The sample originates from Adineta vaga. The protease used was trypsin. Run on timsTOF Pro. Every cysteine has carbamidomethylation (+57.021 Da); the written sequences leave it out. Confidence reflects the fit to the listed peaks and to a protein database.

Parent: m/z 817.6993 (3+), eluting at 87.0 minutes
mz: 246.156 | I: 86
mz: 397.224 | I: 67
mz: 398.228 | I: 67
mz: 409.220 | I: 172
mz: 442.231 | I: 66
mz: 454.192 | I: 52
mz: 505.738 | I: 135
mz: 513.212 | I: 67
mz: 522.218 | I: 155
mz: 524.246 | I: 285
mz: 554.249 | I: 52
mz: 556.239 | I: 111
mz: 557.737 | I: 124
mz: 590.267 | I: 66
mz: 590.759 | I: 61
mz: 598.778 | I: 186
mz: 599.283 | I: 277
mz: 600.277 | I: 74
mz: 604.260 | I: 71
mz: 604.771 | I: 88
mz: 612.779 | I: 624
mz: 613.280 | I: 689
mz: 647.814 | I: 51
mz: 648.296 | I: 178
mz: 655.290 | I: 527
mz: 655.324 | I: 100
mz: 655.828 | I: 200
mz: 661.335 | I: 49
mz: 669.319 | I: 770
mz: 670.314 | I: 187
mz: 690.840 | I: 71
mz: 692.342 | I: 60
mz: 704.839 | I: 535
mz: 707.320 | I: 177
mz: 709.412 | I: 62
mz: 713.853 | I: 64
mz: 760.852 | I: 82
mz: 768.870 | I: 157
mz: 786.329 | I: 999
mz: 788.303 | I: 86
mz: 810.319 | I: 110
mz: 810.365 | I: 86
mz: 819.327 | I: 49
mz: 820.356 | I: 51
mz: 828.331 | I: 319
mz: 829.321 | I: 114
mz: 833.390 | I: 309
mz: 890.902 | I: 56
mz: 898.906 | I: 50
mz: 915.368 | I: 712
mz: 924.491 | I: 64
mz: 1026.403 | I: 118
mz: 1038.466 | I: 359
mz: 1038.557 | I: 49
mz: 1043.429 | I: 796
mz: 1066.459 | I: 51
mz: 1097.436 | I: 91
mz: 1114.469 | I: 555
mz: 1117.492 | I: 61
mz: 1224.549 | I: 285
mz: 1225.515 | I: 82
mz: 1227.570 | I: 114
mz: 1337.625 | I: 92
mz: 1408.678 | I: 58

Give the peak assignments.
246.156 [y2], 409.220 [y3], 524.246 [y4], 655.290 [y5], 786.329 [y6], 915.368 [y7], 1043.429 [y8], 522.218 [y8(2+)], 1114.469 [y9], 557.737 [y9(2+)], 707.320 [y11(2+)], 828.331 [b7], 1038.466 [b9], 1224.549 [b10], 612.779 [b10(2+)], 1337.625 [b11], 669.319 [b11(2+)], 1408.678 [b12], 704.839 [b12(2+)], 768.870 [b13(2+)], 833.390 [b14(2+)], 898.906 [b15(2+)], 1026.403 [y8-NH3], 513.212 [y8-H2O(2+)], 1097.436 [y9-NH3], 810.319 [b7-H2O], 454.192 [b8-H2O(2+)], 604.260 [b10-NH3(2+)], 397.224 [int PLW], 442.231 [int LAQE], 613.280 [b10(2+) M+1]

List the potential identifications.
{"LDNCHSTPLWLAQEMMDYAR": "99%"}

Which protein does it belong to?
Glycogen debranching enzyme (EDS130_LOCUS20748, A0A814Q5S2, Adineta ricciae), residues 534 to 553; it is shared, with other genes numbering 2.

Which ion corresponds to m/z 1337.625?
m/z 1337.625, ion b11, the first 11 residues (LDNCHSTPLWL), charge 1+.

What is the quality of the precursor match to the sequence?
The m/z calculates to 817.7012, so the error is -2.3 ppm.